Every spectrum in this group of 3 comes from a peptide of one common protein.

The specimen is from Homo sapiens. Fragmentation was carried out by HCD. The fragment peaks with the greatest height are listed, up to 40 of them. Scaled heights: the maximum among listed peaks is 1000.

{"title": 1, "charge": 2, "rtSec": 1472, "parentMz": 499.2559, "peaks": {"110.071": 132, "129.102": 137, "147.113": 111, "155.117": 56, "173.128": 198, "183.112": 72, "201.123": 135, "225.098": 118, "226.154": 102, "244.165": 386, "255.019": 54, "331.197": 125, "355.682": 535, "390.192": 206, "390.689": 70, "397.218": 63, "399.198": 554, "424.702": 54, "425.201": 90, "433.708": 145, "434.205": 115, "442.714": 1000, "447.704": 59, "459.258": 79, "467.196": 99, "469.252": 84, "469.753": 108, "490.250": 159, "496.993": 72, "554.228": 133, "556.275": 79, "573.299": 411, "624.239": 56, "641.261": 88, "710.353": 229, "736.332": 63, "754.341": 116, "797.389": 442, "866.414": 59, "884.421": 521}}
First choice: ISSHNQSPK, very strong, 99%
Annotation: imm H = 110.071 | y1-H2O = 129.102 | y1 = 147.113 | a2 = 173.128 | b2-H2O = 183.112 | b2 = 201.123 | SH internal = 225.098 | y2-H2O = 226.154 | y2 = 244.165 | y3 = 331.197 | y6++ = 355.682 | y7-H2O++ = 390.192 | y7-NH3++ = 390.689 | y7++ = 399.198 | y8-H2O++ = 433.708 | y8-NH3++ = 434.205 | y8++ = 442.714 | y4 = 459.258 | SHNQ internal = 467.196 | p-H2O++ = 490.250 | y5-NH3 = 556.275 | y5 = 573.299 | y6 = 710.353 | b7-H2O = 736.332 | b7 = 754.341 | y7 = 797.389 | y8-H2O = 866.414 | y8 = 884.421

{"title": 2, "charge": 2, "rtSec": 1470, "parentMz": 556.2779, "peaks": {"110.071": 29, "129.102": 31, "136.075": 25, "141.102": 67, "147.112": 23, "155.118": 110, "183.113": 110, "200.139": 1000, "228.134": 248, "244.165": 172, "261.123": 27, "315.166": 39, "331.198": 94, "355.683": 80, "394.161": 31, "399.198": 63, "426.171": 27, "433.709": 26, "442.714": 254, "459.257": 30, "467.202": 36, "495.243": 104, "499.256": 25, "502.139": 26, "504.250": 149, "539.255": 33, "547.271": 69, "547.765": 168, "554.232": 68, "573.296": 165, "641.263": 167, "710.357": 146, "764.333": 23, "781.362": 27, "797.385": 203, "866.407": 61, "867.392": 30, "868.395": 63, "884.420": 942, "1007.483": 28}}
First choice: NISSHNQSPK, very strong, 99%
Annotation: imm H = 110.071 | y1-H2O = 129.102 | y1 = 147.112 | a2 = 200.139 | b2 = 228.134 | y2 = 244.165 | b5-H2O++ = 261.123 | b3 = 315.166 | y3 = 331.198 | y6++ = 355.683 | y7++ = 399.198 | SSHN internal = 426.171 | y8-H2O++ = 433.709 | y8++ = 442.714 | y4 = 459.257 | SHNQ internal = 467.202 | y9++ = 499.256 | b5 = 539.255 | p-H2O++ = 547.271 | p-NH3++ = 547.765 | y5 = 573.296 | y6 = 710.357 | b7-NH3 = 764.333 | b7 = 781.362 | y7 = 797.385 | y8-H2O = 866.407 | y8-NH3 = 867.392 | b8 = 868.395 | y8 = 884.420

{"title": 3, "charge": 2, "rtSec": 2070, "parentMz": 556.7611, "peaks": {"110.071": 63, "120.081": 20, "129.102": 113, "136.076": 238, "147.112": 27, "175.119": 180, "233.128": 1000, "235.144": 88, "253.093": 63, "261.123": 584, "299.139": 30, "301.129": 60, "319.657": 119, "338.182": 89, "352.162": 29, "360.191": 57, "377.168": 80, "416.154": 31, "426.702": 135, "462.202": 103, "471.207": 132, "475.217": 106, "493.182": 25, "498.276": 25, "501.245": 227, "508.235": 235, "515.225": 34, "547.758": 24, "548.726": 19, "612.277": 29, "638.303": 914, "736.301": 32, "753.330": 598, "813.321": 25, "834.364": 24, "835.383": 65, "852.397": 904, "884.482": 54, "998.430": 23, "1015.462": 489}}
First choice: PYVDHYYR, very strong, 99%
Annotation: imm H = 110.071 | imm Y = 136.076 | y1 = 175.119 | a2 = 233.128 | DH internal = 253.093 | b2 = 261.123 | HY internal = 301.129 | y4++ = 319.657 | y2 = 338.182 | VDH internal = 352.162 | b3 = 360.191 | y5++ = 377.168 | DHY internal = 416.154 | y6++ = 426.702 | b4 = 475.217 | y3 = 501.245 | y7++ = 508.235 | YVDH internal = 515.225 | p-H2O++ = 547.758 | b5 = 612.277 | y4 = 638.303 | y5-NH3 = 736.301 | y5 = 753.330 | y6 = 852.397 | y7-NH3 = 998.430 | y7 = 1015.462

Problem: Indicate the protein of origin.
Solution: Anaphase-promoting complex subunit 1 (ANAPC1, Q9H1A4).